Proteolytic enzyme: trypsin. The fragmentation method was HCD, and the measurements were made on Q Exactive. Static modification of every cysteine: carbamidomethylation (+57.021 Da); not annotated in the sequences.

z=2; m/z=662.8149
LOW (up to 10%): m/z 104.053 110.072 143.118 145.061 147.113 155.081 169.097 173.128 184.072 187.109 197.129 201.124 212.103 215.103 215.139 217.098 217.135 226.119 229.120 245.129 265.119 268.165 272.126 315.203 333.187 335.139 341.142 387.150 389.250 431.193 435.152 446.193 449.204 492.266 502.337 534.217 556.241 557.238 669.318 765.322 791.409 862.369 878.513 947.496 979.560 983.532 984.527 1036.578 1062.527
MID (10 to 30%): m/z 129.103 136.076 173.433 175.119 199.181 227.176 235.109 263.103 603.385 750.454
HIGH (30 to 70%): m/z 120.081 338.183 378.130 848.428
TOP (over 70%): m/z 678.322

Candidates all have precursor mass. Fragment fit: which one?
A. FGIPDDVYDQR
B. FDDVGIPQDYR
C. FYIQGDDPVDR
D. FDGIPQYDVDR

The answer is FDDVGIPQDYR, option B. b and y ions with a match: 1 for A, 10 for B, 1 for C and 3 for D.

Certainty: almost certain, 99%
Fragment assignments:
y5: 678.322
y2: 338.183
y7: 848.428
immonium F: 120.081
b3: 378.130
immonium Y: 136.076
b2: 263.103
y1: 175.119
a2: 235.109
y8: 947.496
int(DV-CO): 187.109
int(DDVG): 387.150
y6: 791.409
b5: 534.217
y9: 1062.527
int(PQ): 226.119
int(DVG): 272.126
int(DV): 215.103
int(GIP): 268.165